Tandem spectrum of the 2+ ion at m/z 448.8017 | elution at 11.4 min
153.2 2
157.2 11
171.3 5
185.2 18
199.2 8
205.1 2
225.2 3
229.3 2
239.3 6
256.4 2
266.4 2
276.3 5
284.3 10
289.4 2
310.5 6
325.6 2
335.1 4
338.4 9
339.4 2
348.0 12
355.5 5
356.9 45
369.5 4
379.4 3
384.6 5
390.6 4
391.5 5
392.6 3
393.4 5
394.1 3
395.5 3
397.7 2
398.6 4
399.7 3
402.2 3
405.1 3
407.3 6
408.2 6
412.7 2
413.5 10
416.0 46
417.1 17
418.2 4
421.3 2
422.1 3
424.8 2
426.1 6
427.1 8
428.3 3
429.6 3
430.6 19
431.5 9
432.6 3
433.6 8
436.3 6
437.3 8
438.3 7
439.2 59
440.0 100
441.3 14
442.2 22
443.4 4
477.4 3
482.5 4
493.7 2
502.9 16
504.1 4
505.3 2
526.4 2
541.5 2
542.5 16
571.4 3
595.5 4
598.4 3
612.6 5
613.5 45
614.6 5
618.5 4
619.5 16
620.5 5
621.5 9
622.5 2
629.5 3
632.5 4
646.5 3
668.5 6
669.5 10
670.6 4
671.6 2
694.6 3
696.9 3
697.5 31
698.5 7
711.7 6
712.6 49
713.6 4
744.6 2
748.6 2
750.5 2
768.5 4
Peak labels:
153.2: y1 +K[Label:13C(6)]
441.3: y4 +PGK[Label:13C(6)]
542.5: y5 +T
613.5: y6 +A
712.6: y7 +V
356.9: y7^2+
413.5: y8^2+ +L
185.2: b2 +AL
284.3: b3 +V
744.6: b8
595.5: y6-18
348.0: y7-18^2+
266.4: b3-18
157.2: a2
256.4: a3
440.0: precursor-18^2+
614.6: y6 iso1
713.6: y7 iso1
Assignment: ALVATPGK[Label:13C(6)]K[Label:13C(6)] 0.99
Modifications: a heavy SILAC label on K8 and a heavy SILAC label on K9
Elemental formula: C28[13C]12H73N11O11
Monoisotopic mass: 895.5894 Da
Precursor error: -0.6 ppm
Backbone bonds with an ion: 6 of 8
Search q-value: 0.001
Protein: Nucleolin (NCL, P19338)
Location: 117-125
Species: Homo sapiens

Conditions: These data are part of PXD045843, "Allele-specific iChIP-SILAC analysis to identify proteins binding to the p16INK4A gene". The sample was sourced from Homo sapiens. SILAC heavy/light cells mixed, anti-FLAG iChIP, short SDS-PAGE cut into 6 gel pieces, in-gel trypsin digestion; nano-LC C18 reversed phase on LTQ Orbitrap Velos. Conditions of this sample: strain: HCT116; material: cells; treatment: anti-FLAG immunoprecipitation (iChIP of p16INK4A locus). Digestion enzyme: trypsin. Note that the data were acquired on LTQ Orbitrap Velos with CID fragmentation. Expect fragment mass errors of up to 0.5 m/z.